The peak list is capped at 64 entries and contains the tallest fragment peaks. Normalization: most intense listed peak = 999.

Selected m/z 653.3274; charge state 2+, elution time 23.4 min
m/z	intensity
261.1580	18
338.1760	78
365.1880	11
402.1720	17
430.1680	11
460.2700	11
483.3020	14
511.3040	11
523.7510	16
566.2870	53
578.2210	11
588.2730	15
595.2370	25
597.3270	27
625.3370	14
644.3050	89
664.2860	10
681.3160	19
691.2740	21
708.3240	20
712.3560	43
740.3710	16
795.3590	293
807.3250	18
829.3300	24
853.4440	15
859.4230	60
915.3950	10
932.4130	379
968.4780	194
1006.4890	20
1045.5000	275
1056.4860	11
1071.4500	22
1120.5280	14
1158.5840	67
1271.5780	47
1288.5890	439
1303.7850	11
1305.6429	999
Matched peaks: y2 +YR at 338.1760, y4 +LD at 566.2870, y5 +D at 681.3160, y6 +N at 795.3590, y7 +H at 932.4130, y8 +I at 1045.5000, y9 +I at 1158.5840, b2 +FI at 261.1580, b4 +IH at 511.3040, b5 +N at 625.3370, b6 +D at 740.3710, b7 +L at 853.4440, b8 +D at 968.4780, y5-17 at 664.2860, y7-17 at 915.3950, a4 at 483.3020, precursor at 1305.6429, internal IHN at 365.1880
Candidate: FIIHNDLDYR [0.99]
Modifications: none
Mass error: -8.5 ppm
Share of listed intensity explained: 72%
Bonds covered: 8 of 9
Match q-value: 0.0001
Source protein: Dipeptidyl-peptidase V (PDIGIT_LOCUS10922, A0A9W4XXH6)
Location: 643-652
Species: Periconia digitata
Observed mass: 1304.640 Da
Peptide ends: one end was not made by the enzyme
Order taken from the database: Y9-R10

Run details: Organism of origin: Periconia digitata. Experimental condition: strain: Y3 (CNCM I-4278); material: mycelium. The peptides come from proteins digested with trypsin. Instrument for these spectra: timsTOF Pro.